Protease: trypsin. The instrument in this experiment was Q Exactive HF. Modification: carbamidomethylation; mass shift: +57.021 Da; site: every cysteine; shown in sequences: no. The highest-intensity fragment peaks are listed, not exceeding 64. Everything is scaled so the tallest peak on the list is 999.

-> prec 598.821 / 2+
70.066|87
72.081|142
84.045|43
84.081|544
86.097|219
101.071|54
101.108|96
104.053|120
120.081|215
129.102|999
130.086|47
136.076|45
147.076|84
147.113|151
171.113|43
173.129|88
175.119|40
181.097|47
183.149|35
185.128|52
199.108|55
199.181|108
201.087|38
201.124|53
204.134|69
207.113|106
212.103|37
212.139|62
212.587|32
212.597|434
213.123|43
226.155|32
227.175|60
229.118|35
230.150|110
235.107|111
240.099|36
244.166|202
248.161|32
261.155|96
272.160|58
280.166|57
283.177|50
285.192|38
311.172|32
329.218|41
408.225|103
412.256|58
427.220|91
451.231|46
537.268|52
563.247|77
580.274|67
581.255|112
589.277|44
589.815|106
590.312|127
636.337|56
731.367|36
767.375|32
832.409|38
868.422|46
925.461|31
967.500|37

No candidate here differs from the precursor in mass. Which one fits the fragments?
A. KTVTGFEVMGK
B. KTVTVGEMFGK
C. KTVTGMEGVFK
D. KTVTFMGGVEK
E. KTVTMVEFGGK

Choice E, KTVTMVEFGGK. Matched ions (b and y): 7 for A, 7 for B, 6 for C, 6 for D and 11 for E.

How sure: 99%
Identified fragments: immonium V 72.081 | immonium E-H2O 84.045 | immonium K-NH3 84.081 | a1 101.108 | immonium M 104.053 | immonium F 120.081 | y1-H2O 129.102 | y1-NH3 130.086 | y1 147.113 | y2 204.134 | b2-H2O 212.139 | b2-NH3 213.123 | b2 230.150 | y3 261.155 | b3 329.218 | y4 408.225 | b4-H2O 412.256 | y5 537.268 | parent-H2O²⁺ 589.815 | parent-NH3²⁺ 590.312 | y6 636.337 | y7 767.375 | y8 868.422 | y9 967.500